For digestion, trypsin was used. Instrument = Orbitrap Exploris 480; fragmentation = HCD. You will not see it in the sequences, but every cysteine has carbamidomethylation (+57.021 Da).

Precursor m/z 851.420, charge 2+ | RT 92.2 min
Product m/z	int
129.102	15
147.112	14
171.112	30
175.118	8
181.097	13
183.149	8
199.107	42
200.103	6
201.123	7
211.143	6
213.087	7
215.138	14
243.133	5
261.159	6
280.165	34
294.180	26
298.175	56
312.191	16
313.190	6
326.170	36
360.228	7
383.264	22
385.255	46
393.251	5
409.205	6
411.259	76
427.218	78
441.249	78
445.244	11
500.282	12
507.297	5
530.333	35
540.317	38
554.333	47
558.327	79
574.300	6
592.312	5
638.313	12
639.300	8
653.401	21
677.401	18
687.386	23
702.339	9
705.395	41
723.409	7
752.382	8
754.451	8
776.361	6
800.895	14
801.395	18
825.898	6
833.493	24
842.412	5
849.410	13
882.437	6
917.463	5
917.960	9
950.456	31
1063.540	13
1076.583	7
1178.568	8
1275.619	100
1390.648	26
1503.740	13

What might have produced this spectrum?
TPLDPDITFSDDPLR, 0.99

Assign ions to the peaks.
171.112 a2, 175.118 y1, 181.097 b2-H2O, 199.107 b2, 294.180 b3-H2O, 312.191 b3, 326.170 int(PLD), 385.255 y3, 409.205 b4-H2O, 427.218 b4, 500.282 y4, 638.313 y11²⁺, 639.300 b6, 702.339 y6, 752.382 b7, 800.895 y14²⁺, 801.395 y14²⁺ iso1, 842.412 precursor-H2O²⁺, 849.410 y7, 950.456 y8, 1063.540 y9, 1178.568 y10, 1275.619 y11, 1390.648 y12, 1503.740 y13

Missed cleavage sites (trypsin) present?
It has none.

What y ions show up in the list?
y1, y3, y4, y6, y7, y8, y9, y10, y11, y12, y13 and y14.